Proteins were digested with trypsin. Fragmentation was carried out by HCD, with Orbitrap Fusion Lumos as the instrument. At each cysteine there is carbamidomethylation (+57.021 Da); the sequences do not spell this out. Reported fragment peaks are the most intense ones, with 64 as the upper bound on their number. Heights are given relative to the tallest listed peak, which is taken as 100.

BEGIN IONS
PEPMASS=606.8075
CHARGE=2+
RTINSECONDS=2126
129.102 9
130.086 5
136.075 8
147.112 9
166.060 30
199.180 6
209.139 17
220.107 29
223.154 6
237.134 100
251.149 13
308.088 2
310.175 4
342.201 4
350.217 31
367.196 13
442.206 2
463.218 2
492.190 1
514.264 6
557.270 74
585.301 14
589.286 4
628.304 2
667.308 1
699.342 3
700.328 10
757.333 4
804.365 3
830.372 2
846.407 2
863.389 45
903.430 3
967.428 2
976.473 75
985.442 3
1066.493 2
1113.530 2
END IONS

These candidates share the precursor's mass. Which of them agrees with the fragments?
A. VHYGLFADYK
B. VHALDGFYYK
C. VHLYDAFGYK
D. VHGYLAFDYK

Option C: VHLYDAFGYK.

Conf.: 0.99
Identified fragments:
- b2, 237.134
- y8, 976.473
- y9++, 557.270
- y7, 863.389
- b3, 350.217
- a2, 209.139
- y5, 585.301
- int HL, 251.149
- y3, 367.196
- y6, 700.328
- y1-H2O, 129.102
- y1, 147.112
- immonium Y, 136.075
- int HL-CO, 223.154
- y4, 514.264
- y1-NH3, 130.086
- y2, 310.175
- b6, 699.342
- b8, 903.430
- b9, 1066.493
- b7, 846.407
- int LYDA, 463.218
- y9, 1113.530
- b5, 628.304